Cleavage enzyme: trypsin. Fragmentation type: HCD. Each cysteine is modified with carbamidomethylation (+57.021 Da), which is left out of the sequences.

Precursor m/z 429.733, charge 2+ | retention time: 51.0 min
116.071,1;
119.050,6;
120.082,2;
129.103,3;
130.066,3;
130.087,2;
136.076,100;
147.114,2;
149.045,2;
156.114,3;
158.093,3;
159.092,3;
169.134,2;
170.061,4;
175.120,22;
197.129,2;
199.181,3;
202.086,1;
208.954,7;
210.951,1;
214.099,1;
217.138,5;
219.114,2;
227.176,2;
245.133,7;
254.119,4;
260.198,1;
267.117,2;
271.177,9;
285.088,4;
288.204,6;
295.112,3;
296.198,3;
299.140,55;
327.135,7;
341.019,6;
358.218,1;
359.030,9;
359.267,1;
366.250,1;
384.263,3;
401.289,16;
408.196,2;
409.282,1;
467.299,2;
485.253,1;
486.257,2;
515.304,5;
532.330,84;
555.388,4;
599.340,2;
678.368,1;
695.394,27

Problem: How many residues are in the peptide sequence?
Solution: 6 residues long.

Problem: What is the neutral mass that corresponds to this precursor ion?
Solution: It comes to 857.451 Da, via (m/z − 1.00728) × 2.

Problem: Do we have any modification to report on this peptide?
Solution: No reportable modification.

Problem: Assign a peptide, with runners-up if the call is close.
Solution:
#1 YYMLIR (0.99)

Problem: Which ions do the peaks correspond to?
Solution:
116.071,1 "n/a";
119.050,6 "n/a";
120.082,2 "n/a";
129.103,3 "n/a";
130.066,3 "n/a";
130.087,2 "n/a";
136.076,100 "imm(Y)";
147.114,2 "n/a";
149.045,2 "n/a";
156.114,3 "n/a";
158.093,3 "y1-NH3";
159.092,3 "n/a";
169.134,2 "n/a";
170.061,4 "n/a";
175.120,22 "y1";
197.129,2 "n/a";
199.181,3 "int(LI-CO)";
202.086,1 "n/a";
208.954,7 "n/a";
210.951,1 "n/a";
214.099,1 "n/a";
217.138,5 "int(ML-CO)";
219.114,2 "n/a";
227.176,2 "int(LI)";
245.133,7 "int(ML)";
254.119,4 "n/a";
260.198,1 "n/a";
267.117,2 "int(YM-CO)";
271.177,9 "y2-NH3";
285.088,4 "n/a";
288.204,6 "y2";
295.112,3 "int(YM)";
296.198,3 "n/a";
299.140,55 "a2";
327.135,7 "b2";
341.019,6 "n/a";
358.218,1 "int(MLI)";
359.030,9 "n/a";
359.267,1 "n/a";
366.250,1 "n/a";
384.263,3 "y3-NH3";
401.289,16 "y3";
408.196,2 "int(YML)";
409.282,1 "n/a";
467.299,2 "n/a";
485.253,1 "n/a";
486.257,2 "n/a";
515.304,5 "y4-NH3";
532.330,84 "y4";
555.388,4 "n/a";
599.340,2 "n/a";
678.368,1 "y5-NH3";
695.394,27 "y5"

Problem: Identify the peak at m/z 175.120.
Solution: At m/z 175.120: y1, corresponding to the last residue (R), charge 1+.